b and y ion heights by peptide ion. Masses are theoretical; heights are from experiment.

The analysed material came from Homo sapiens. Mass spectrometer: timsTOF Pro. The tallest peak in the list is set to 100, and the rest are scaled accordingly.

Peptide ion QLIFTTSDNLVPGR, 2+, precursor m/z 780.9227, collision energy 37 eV
-----
mz 242.15 intensity 100 b2
mz 329.19 intensity 89 y3
mz 355.23 intensity 79 b3
mz 428.26 intensity 98 y4
mz 655.39 intensity 58 y6
mz 770.42 intensity 52 y7
mz 857.45 intensity 61 y8
mz 958.50 intensity 35 y9
mz 1059.54 intensity 62 y10
mz 1206.61 intensity 25 y11
mz 1232.65 intensity 52 b11
mz 1319.70 intensity 36 y12
-----

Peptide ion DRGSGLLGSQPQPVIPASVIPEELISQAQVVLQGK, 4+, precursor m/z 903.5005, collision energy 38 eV
-----
mz 445.28 intensity 49 y4
mz 544.35 intensity 46 y5
mz 585.85 intensity 89 y11++
mz 586.29 intensity 54 b6
mz 598.80 intensity 19 b12++
mz 647.33 intensity 100 b13++
mz 696.87 intensity 74 b14++
mz 699.38 intensity 46 b7
mz 753.41 intensity 39 b15++
mz 756.40 intensity 18 b8
mz 771.47 intensity 54 y7
mz 819.96 intensity 75 y15++
mz 842.51 intensity 67 y8
mz 843.43 intensity 61 b9
mz 930.50 intensity 58 b19++
mz 970.57 intensity 50 y9
mz 971.49 intensity 73 b10
mz 987.04 intensity 61 b20++
mz 1053.59 intensity 74 y20++
mz 1057.60 intensity 66 y10
mz 1068.54 intensity 19 b11
mz 1110.14 intensity 62 y21++
mz 1170.68 intensity 44 y11
mz 1196.60 intensity 21 b12
mz 1208.20 intensity 68 y23++
mz 1392.72 intensity 31 b14
-----

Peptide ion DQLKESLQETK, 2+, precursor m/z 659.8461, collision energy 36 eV
-----
mz 244.09 intensity 100 b2
mz 618.35 intensity 50 y5
mz 705.38 intensity 15 y6
mz 814.43 intensity 37 b7
mz 834.42 intensity 50 y7
mz 962.52 intensity 8 y8
mz 1071.53 intensity 60 b9
mz 1075.60 intensity 51 y9
mz 1172.58 intensity 8 b10
-----

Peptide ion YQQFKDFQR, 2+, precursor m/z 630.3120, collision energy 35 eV
-----
mz 292.13 intensity 43 b2
mz 303.18 intensity 26 y2
mz 420.19 intensity 57 b3
mz 450.25 intensity 85 y3
mz 565.27 intensity 100 y4
mz 693.37 intensity 38 y5
mz 695.35 intensity 61 b5
mz 810.38 intensity 58 b6
mz 840.44 intensity 50 y6
mz 968.49 intensity 50 y7
mz 1096.55 intensity 52 y8
-----

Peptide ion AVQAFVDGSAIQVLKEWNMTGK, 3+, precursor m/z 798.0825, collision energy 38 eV
-----
mz 370.21 intensity 50 b4
mz 497.24 intensity 95 y8++
mz 517.28 intensity 40 b5
mz 550.27 intensity 59 y5
mz 667.35 intensity 43 y11++
mz 865.39 intensity 29 y7
mz 888.95 intensity 100 y16++
mz 938.49 intensity 50 y17++
mz 993.48 intensity 31 y8
mz 1012.02 intensity 59 y18++
mz 1047.54 intensity 53 y19++
mz 1106.57 intensity 7 y9
-----

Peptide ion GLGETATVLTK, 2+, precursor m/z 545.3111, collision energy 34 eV
-----
mz 228.13 intensity 38 b3
mz 248.16 intensity 50 y2
mz 357.18 intensity 18 b4
mz 361.24 intensity 79 y3
mz 458.22 intensity 13 b5
mz 460.31 intensity 37 y4
mz 561.36 intensity 76 y5
mz 630.31 intensity 29 b7
mz 632.40 intensity 32 y6
mz 729.38 intensity 19 b8
mz 733.45 intensity 100 y7
mz 862.49 intensity 61 y8
mz 919.51 intensity 56 y9
-----

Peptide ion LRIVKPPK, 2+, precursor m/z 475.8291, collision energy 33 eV
-----
mz 244.17 intensity 73 y2
mz 270.19 intensity 26 b2
mz 482.34 intensity 25 b4
mz 681.47 intensity 24 y6
mz 707.49 intensity 100 b6
-----

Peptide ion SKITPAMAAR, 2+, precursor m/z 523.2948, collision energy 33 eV
-----
mz 216.13 intensity 51 b2
mz 317.19 intensity 50 y3
mz 329.22 intensity 36 b3
mz 448.23 intensity 38 y4
mz 616.32 intensity 77 y6
mz 717.37 intensity 41 y7
mz 830.46 intensity 100 y8
-----

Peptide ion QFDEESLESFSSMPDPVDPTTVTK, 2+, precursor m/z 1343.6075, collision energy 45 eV
-----
mz 448.28 intensity 48 y4
mz 646.38 intensity 76 y6
mz 649.25 intensity 89 b5
mz 761.40 intensity 64 y7
mz 1169.60 intensity 100 y11
-----

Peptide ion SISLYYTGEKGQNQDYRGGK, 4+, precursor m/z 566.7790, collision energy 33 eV
-----
mz 580.32 intensity 65 y5
mz 690.34 intensity 74 y12++
mz 695.35 intensity 46 y6
mz 718.85 intensity 100 y13++
mz 769.37 intensity 24 y14++
mz 823.41 intensity 46 y7
mz 850.90 intensity 71 y15++
mz 932.43 intensity 56 y16++
mz 937.45 intensity 42 y8
mz 1065.51 intensity 30 y9
mz 1122.53 intensity 27 y10
-----